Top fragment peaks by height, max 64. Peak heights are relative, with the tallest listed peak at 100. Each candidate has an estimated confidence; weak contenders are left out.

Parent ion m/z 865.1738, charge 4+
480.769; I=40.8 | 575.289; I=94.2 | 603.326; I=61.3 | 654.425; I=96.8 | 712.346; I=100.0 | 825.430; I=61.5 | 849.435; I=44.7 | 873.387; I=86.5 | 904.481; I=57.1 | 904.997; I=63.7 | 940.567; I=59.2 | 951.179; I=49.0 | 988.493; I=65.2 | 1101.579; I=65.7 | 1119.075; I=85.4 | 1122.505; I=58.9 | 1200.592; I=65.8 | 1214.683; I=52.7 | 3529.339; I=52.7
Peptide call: NAQGKDQMWYEDALASNHAIILYLHGNAGTR [90%]
Modifications: none; Calculated monoisotopic mass: 3456.6633 Da; Mass error: +0.8 ppm; Explained intensity: 52%; Bonds covered: 8 of 30; Protein match: Lysophosphatidylserine lipase ABHD12 (Abhd12, Q99LR1); Location: 151-181; Measured neutral mass: 3456.666 Da; Residues the ladder does not order: N1-M8, W9-L14, A15-I20, G26-R31
Identified fragments:
m/z 575.289: y6
m/z 603.326: y17+++
m/z 712.346: y7
m/z 825.430: y8
m/z 873.387: b8
m/z 904.481: y17++
m/z 988.493: y9
m/z 1101.579: y10
m/z 1122.505: b20++

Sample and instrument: Sample origin: Mus musculus. Proteins were proteolysed with trypsin. MS/MS on Orbitrap Exploris 480, fragmentation by HCD.